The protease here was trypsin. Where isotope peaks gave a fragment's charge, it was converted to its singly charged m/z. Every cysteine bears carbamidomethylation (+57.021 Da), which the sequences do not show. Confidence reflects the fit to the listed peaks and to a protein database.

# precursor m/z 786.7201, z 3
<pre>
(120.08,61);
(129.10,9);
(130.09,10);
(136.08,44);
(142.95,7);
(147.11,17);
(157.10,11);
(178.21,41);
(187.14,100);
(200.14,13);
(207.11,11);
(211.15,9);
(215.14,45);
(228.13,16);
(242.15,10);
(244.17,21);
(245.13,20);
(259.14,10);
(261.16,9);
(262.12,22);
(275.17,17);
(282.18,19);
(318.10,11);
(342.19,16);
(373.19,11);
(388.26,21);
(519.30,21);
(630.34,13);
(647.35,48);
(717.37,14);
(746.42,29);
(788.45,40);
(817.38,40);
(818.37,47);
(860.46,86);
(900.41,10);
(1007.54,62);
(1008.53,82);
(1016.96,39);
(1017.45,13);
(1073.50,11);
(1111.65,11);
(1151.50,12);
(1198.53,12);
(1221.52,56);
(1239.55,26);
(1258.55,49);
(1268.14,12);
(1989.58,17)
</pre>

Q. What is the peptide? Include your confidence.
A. {"MPLATSTDYGNSLFNVQMLQK": "99%"}

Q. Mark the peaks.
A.
imm(F) 120.08
y1-18 129.10
y1-17 130.09
imm(Y) 136.08
y1 147.11
VQ-28 internal 200.14
PL internal 211.15
VQ internal 228.13
LQ internal 242.15
ML internal 245.13
LF internal 261.16
FN internal 262.12
y2 275.17
PLA internal 282.18
b3 342.19
y3 388.26
y4 519.30
y5 647.35
y6 746.42
b8 817.38
y7 860.46
y8 1007.54
b11 1151.50

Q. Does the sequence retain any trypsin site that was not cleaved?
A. Count: 0.

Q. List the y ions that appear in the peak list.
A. y1, y2, y3, y4, y5, y6, y7 and y8.

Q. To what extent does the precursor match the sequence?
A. The m/z calculates to 786.7205, so the error is -0.5 ppm.

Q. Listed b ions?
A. b3, b8 and b11.